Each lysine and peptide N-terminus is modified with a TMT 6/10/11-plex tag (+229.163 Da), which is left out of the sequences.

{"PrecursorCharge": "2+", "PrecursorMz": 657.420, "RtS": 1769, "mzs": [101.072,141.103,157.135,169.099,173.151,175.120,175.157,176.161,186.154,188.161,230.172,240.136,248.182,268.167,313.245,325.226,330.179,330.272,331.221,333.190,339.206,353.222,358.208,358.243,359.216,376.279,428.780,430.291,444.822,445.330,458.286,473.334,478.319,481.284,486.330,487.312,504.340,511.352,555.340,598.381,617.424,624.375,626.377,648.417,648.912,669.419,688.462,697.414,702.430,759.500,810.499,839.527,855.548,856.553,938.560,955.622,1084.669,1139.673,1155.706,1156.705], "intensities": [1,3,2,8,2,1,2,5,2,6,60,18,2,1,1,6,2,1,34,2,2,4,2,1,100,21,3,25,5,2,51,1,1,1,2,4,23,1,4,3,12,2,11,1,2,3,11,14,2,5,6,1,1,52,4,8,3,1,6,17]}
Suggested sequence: EVPAAIQK - 99%
Explained intensity: 86% | Observed mass: 1312.825 Da | Order not fixed by the main ion series: none
Fragment annotation:
  101.072 immonium Q
  141.103 PA-CO internal
  169.099 PA internal
  230.172 intact tag
  240.136 PAA internal
  268.167 VPA internal
  331.221 a1
  339.206 VPAA internal
  353.222 PAAI internal
  359.216 b1
  376.279 y1
  428.780 y6(2+)
  430.291 a2
  458.286 b2
  478.319 y7(2+)
  481.284 PAAIQ internal
  486.330 y2-H2O
  487.312 y2-NH3
  504.340 y2
  555.340 b3
  598.381 a4
  617.424 y3
  626.377 b4
  648.417 precursor-H2O(2+)
  648.912 precursor-NH3(2+)
  669.419 a5
  688.462 y4
  697.414 b5
  759.500 y5
  810.499 b6
  839.527 y6-NH3
  856.553 y6
  938.560 b7
  955.622 y7

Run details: Enzymatic digestion was performed using trypsin. MS2 fragmentation method: HCD.